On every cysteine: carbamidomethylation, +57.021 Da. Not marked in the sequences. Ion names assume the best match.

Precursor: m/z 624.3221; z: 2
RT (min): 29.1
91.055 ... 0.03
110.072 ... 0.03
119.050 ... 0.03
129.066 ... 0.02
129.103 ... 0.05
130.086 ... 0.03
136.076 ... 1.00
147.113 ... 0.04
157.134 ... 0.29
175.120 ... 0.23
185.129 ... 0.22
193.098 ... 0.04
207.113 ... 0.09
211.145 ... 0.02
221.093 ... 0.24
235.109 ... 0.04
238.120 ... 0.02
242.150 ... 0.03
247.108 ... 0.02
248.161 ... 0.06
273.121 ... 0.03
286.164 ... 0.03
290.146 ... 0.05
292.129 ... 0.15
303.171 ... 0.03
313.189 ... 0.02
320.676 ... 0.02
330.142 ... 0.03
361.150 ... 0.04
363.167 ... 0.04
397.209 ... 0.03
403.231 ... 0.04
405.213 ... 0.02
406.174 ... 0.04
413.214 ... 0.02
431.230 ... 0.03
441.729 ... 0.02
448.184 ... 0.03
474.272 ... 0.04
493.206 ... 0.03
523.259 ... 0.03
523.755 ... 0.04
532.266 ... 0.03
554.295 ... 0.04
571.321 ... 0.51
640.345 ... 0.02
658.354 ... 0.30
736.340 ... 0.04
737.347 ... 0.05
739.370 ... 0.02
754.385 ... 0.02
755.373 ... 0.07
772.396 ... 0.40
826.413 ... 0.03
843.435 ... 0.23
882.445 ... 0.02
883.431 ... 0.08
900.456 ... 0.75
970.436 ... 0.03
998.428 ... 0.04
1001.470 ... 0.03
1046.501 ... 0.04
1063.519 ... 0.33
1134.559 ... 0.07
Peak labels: 175.120 y1; 290.146 y2; 403.231 y3; 474.272 y4; 571.321 y5; 658.354 y6; 772.396 y7; 843.435 y8; 900.456 y9; 1063.519 y10; 532.266 y10^2; 1134.559 y11; 185.129 b2; 405.213 b4; 273.121 y2-17; 554.295 y5-17; 640.345 y6-18; 320.676 y6-18^2; 754.385 y7-18; 755.373 y7-17; 826.413 y8-17; 413.214 y8-18^2; 882.445 y9-18; 883.431 y9-17; 441.729 y9-18^2; 1046.501 y10-17; 523.259 y10-18^2; 523.755 y10-17^2; 157.134 a2; 129.066 int(GA); 193.098 int(YG-28); 207.113 int(AY-28); 221.093 int(YG); 235.109 int(AY); 292.129 int(AYG); 330.142 int(GANS); 363.167 int(AYGA); 397.209 int(PALD); 406.174 int(YGAN); 136.076 immonium Y
Best match: LAYGANSPALDR, probability 99%
Elemental formula: C54H86N16O18
Calculated mass: 1246.6306 Da
Precursor error: -0.8 ppm
Share of listed intensity explained: 88%
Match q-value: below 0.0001
Source protein: Aspartate aminotransferase (FUG_LOCUS296850, A0A4U9FAG3)
Position in protein: 106-117
Neutral mass: 1246.630 Da
Stretches of unproven order: none

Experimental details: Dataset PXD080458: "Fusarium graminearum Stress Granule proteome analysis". The sample derives from Fusarium graminearum. Digestion protease: trypsin. The data come from Q Exactive.